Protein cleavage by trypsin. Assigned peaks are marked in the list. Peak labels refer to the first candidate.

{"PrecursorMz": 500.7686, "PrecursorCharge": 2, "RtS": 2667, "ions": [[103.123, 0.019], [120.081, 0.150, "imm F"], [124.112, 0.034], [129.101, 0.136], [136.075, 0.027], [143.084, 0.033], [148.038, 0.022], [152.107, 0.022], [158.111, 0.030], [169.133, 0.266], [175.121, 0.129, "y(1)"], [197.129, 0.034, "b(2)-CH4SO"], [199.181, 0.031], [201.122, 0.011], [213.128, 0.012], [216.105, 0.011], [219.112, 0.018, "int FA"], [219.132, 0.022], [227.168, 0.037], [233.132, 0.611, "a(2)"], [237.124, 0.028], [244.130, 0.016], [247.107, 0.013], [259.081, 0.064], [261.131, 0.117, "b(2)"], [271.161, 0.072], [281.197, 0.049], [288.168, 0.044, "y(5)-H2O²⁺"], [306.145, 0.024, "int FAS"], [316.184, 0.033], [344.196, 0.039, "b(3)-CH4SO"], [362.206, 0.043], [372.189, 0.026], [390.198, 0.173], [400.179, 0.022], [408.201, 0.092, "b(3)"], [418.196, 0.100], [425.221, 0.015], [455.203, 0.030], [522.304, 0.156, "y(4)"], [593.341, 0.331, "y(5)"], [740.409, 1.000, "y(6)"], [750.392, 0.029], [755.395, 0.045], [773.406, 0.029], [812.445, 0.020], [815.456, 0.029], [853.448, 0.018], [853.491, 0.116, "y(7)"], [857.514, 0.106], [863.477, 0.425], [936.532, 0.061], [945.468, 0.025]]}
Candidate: M(ox)IFASFIR
Match confidence: near certain, 98%
Not ruled out: -
Modifications: oxidation on M1
Elemental formula: C47H73N11O11S
Error: +1.5 ppm
Matched intensity: 57%
Precursor neutral mass: 999.523 Da
Specificity: one end was not made by the enzyme
Order taken from the database: S5-I7